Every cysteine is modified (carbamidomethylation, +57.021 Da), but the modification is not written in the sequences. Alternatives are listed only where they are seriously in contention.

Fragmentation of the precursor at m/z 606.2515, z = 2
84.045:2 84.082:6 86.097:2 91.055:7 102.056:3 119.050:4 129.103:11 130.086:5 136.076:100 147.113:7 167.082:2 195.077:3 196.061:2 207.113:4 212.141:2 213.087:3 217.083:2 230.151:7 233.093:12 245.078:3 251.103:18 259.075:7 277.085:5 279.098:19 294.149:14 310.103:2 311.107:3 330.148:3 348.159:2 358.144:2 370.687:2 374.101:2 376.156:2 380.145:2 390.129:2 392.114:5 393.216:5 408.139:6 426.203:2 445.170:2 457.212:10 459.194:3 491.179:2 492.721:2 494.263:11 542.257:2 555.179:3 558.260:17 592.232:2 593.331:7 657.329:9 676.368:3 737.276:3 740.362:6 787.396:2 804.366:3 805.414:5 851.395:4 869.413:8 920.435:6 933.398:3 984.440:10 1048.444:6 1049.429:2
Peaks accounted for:
147.113 y(1)
294.149 y(2)
457.212 y(3)
558.260 y(4)
657.329 y(5)
804.366 y(6)
1048.444 y(8)
279.098 b(2)
408.139 b(3)
555.179 b(4)
129.103 y(1)-18
130.086 y(1)-17
230.151 y(2)-64
393.216 y(3)-64
494.263 y(4)-64
593.331 y(5)-64
740.362 y(6)-64
869.413 y(7)-64
984.440 y(8)-64
390.129 b(3)-18
491.179 b(4)-64
737.276 b(6)-18
251.103 a(2)
380.145 a(3)
217.083 internal-DE-28
245.078 internal-DE
259.075 internal-EM[+15.9949]-18
277.085 internal-EM[+15.9949]
311.107 internal-YM[+15.9949]
330.148 internal-M[+15.9949]VT-18
348.159 internal-M[+15.9949]VT
358.144 internal-EM[+15.9949]V-18
374.101 internal-DEM[+15.9949]-18
376.156 internal-EM[+15.9949]V
392.114 internal-DEM[+15.9949]
84.045 immonium E-18
84.082 immonium K-17
102.056 immonium E
136.076 immonium Y
Match: YDEM[+15.9949]VTYM[+15.9949]K [very strong, 99%]
Mods: oxidation on M4 and oxidation on M8
Molecular formula: C52H78N10O19S2
Calculated mass: 1210.4886 Da
Error: -0.1 ppm
Explained intensity: 81%
Bond coverage: 8 of 8
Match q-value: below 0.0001
Protein: 14-3-3 domain-containing protein (FUG_LOCUS257635, A0A4E9ECY4)
Observed mass: 1210.488 Da

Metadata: Material from Fusarium graminearum was analysed. Recorded for this sample: extract: stress granule-enriched fraction. Enzyme: trypsin. Mass spectrometer: Q Exactive.